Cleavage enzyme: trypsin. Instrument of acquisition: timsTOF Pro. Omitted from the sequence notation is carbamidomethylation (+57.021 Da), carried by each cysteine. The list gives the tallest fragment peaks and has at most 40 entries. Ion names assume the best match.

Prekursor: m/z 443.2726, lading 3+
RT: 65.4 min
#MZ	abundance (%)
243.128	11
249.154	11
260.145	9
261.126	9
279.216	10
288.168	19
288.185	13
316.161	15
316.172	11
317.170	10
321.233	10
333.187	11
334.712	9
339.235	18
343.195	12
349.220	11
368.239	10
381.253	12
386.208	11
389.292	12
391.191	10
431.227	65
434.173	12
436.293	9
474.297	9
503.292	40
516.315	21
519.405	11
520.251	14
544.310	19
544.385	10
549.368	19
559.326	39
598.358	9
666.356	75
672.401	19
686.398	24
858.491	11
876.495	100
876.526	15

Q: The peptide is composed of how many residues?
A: A total of 11 residues.

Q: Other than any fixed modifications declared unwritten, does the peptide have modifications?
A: None to report.

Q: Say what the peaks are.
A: y2 = 333.187, y4 = 503.292, y5 = 666.356, y7 = 876.495, y9^2 = 559.326, b5 = 549.368, y2-NH3 = 316.161, int(PLK) = 339.235, int(PIYG) = 431.227, int(YGIW) = 520.251, int(PIYGI) = 544.310

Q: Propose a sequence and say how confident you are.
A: IPLKPIYGIWK 98%

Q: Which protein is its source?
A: Complement C5-like (LOC113080098, A0A6P6NIZ7, Carassius auratus), residues 190 to 200 (shared; other genes: 7).

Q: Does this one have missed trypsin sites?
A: No missed cleavages.

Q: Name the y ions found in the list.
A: y2, y4, y5, y7 and y9.